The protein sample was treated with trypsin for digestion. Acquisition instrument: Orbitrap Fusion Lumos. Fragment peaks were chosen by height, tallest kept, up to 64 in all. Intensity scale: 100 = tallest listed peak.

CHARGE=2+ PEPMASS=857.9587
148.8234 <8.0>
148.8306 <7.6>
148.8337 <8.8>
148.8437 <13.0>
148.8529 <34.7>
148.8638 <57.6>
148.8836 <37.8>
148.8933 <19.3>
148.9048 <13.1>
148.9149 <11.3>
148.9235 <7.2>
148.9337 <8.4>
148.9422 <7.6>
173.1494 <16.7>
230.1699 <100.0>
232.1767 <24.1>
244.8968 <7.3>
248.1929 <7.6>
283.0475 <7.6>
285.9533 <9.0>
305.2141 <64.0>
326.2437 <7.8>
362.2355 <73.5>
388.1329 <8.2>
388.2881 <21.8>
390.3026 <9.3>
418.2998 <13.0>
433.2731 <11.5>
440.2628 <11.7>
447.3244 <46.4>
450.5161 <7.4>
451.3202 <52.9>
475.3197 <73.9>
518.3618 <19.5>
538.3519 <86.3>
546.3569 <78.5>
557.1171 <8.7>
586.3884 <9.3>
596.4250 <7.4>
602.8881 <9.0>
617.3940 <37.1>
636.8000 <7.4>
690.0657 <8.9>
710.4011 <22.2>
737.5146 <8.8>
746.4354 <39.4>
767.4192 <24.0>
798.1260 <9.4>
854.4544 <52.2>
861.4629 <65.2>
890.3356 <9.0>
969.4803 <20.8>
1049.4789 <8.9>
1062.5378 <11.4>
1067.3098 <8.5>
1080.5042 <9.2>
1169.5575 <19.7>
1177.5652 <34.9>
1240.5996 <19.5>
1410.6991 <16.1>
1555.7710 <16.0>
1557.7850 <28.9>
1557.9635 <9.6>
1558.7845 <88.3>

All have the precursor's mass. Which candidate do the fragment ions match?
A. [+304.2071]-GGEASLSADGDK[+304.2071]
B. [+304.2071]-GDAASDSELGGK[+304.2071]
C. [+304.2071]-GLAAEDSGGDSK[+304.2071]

Chosen: C ([+304.2071]-GLAAEDSGGDSK[+304.2071]).

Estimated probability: 99%
Assigned peaks: 305.21 (whole tag), 362.24 (b1+), 447.32 (a2+), 451.32 (y1+), 475.32 (b2+), 518.36 (a3+), 538.35 (y2+), 546.36 (b3+), 617.39 (b4+), 710.40 (y4+), 746.44 (b5+), 767.42 (y5+), 854.45 (y6+), 861.46 (b6+), 969.48 (y7+), 1062.54 (b9+), 1080.50 (y8-H2O+), 1169.56 (y9+), 1177.57 (b10+), 1240.60 (y10+)